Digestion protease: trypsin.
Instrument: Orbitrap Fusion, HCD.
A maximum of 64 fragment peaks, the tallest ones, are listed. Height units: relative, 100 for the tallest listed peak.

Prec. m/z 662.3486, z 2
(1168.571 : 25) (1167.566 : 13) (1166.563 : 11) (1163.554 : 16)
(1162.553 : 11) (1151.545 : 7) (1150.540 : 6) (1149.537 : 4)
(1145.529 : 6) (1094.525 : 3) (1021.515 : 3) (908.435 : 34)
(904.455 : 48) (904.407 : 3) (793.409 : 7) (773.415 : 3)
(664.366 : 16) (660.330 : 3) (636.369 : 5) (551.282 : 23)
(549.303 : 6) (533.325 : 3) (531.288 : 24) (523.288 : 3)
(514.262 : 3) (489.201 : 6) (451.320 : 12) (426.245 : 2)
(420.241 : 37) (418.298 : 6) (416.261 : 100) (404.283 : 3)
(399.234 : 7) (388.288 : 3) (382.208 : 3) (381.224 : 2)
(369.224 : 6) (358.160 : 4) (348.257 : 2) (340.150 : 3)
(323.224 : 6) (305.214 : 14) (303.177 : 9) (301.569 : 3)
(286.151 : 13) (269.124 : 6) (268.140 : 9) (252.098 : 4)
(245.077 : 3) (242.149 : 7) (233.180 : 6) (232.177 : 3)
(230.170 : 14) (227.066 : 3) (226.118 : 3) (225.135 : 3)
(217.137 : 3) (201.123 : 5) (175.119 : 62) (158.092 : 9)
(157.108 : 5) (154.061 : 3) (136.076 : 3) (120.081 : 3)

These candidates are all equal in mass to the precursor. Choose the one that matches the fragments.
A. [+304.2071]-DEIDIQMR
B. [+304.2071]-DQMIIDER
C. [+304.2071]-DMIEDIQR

Final answer: C, [+304.2071]-DMIEDIQR. Count the b and y ions that match: 3 for A, 3 for B and 13 for C.

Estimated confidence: very strong, 99%
Peak assignments:
  157.108 y1-H2O
  158.092 y1-NH3
  175.119 y1
  227.066 ED-H2O internal
  242.149 IQ internal
  245.077 ED internal
  286.151 y2-NH3
  303.177 y2
  305.214 intact tag
  340.150 IED-H2O internal
  358.160 IED internal
  399.234 y3-NH3
  416.261 y3
  420.241 b1
  489.201 MIED internal
  514.262 y4-NH3
  523.288 a2
  531.288 y4
  551.282 b2
  636.369 a3
  660.330 y5
  664.366 b3
  773.415 y6
  793.409 b4
  904.455 y7
  908.435 b5
  1021.515 b6